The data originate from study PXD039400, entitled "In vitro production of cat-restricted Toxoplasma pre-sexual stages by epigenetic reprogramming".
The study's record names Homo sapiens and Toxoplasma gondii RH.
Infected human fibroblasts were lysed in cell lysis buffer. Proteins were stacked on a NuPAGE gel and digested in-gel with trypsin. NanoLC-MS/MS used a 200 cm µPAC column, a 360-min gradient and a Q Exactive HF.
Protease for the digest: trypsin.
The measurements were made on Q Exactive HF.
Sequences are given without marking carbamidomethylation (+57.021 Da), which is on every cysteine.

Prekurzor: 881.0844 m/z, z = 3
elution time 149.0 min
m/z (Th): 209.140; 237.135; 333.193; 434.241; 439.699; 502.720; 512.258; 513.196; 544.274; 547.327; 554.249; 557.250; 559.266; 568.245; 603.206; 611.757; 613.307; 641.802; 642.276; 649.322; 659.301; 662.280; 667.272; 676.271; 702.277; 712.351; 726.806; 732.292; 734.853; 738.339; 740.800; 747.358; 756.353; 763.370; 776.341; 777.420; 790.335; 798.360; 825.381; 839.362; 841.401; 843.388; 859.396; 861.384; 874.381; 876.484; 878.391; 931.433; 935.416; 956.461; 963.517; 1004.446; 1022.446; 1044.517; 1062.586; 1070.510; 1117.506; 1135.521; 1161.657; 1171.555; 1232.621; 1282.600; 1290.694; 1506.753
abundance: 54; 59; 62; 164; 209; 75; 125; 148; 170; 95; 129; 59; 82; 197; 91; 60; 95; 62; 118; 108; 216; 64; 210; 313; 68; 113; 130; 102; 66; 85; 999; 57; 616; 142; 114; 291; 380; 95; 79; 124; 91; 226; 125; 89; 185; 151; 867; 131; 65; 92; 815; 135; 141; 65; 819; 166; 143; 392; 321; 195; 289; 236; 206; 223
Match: HVQFHNDPCSEEVVSVTEITWK
Certainty: firm
Close rivals: none in contention
Mods: only the fixed ones
Theoretical neutral mass: 2640.2279 Da
Mass error: +1.3 ppm
Matched intensity: 55%
Backbone bonds with an ion: 16 of 21
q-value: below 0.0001
Organism: Toxoplasma gondii
Precursor neutral mass: 2640.231 Da
Explained peaks: b12++ (740.800) | b7 (878.391) | y9 (1062.586) | y8 (963.517) | b13++ (790.335) | y10 (1161.657) | y6 (777.420) | b11-H2O++ (667.272) | b7++ (439.699) | y11 (1290.694) | b9++ (568.245) | b15-H2O++ (874.381) | y3 (434.241) | y7 (876.484) | b6 (763.370) | y16-NH3++ (931.433) | b4 (512.258) | b5 (649.322) | b12-NH3++ (732.292) | y4 (547.327) | int PCSEE (603.206) | int PCSEEV (702.277) | y2 (333.193) | b10++ (611.757) | b2 (237.135) | a2 (209.140)